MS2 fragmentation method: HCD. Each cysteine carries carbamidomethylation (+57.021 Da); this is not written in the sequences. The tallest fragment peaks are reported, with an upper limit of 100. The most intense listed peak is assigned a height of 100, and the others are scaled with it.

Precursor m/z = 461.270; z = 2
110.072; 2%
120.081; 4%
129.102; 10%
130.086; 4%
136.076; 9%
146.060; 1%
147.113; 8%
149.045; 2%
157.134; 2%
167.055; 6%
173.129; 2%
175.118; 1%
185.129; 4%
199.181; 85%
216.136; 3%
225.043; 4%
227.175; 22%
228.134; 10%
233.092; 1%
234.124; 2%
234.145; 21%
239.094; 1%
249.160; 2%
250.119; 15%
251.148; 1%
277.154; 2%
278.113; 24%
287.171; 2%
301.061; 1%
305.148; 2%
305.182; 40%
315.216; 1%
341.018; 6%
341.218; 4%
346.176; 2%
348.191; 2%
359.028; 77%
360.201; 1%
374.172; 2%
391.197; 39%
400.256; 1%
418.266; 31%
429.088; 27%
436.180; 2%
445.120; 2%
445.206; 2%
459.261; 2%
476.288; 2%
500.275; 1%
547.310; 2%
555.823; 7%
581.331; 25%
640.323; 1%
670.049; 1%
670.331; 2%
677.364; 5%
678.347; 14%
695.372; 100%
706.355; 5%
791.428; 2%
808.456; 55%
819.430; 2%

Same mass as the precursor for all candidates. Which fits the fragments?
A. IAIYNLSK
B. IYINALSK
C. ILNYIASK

Answer: C

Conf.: 0.90
Peak assignments:
129.10 → y1-H2O
130.09 → y1-NH3
136.08 → imm(Y)
147.11 → y1
157.13 → internal IA-CO
185.13 → internal IA
199.18 → a2
216.14 → y2-H2O
227.18 → b2
228.13 → internal LN
234.15 → y2
249.16 → internal YI-CO
250.12 → internal NY-CO
277.15 → internal YI
278.11 → internal NY
287.17 → y3-H2O
305.18 → y3
341.22 → b3
348.19 → y6++
391.20 → internal LNY
400.26 → y4-H2O
418.27 → y4
581.33 → y5
677.36 → y6-H2O
678.35 → y6-NH3
695.37 → y6
791.43 → y7-NH3
808.46 → y7